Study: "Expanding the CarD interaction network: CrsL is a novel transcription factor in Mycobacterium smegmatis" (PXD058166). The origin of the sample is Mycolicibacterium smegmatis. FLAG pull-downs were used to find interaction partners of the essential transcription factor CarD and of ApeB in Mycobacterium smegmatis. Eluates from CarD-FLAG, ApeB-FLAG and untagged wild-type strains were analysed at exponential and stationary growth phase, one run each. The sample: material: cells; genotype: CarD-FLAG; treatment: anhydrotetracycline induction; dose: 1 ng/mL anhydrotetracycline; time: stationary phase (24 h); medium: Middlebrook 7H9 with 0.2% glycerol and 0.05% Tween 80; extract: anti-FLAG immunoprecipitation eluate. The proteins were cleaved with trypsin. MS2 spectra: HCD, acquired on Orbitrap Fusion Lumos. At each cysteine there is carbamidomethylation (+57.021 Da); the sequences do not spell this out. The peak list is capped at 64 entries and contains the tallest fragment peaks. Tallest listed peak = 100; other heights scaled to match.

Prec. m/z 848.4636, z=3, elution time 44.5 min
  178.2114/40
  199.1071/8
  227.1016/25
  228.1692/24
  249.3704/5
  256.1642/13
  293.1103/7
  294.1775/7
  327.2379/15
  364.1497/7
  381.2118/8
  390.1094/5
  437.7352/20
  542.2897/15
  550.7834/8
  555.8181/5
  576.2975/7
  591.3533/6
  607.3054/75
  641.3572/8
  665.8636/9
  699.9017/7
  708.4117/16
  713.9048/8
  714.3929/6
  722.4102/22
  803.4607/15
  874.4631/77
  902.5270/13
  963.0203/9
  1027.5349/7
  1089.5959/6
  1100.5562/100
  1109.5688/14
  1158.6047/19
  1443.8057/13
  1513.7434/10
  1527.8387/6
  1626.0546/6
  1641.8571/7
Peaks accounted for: 199.1071 [internal PE-28] | 227.1016 [internal PE] | 228.1692 [b2] | 293.1103 [internal YE] | 294.1775 [y2] | 327.2379 [b3] | 364.1497 [internal YEA] | 381.2118 [y3] | 437.7352 [y8^2+] | 550.7834 [y10^2+] | 607.3054 [y5] | 665.8636 [b12^2+] | 713.9048 [b13-17^2+] | 722.4102 [b13^2+] | 803.4607 [b7] | 874.4631 [y8] | 902.5270 [b8] | 963.0203 [y18^2+] | 1027.5349 [y19^2+] | 1100.5562 [y10] | 1158.6047 [y21^2+] | 1443.8057 [b13] | 1513.7434 [y14]
Ranked matches: {"VKVYEAIVKGENIPEPGIPESFK": 0.99}
PTMs: none; Formula: C118H187N27O35; Error: +0.3 ppm; Bond coverage: 13 of 22; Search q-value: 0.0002; Protein's organism: Mycolicibacterium smegmatis; Neutral mass: 2542.369 Da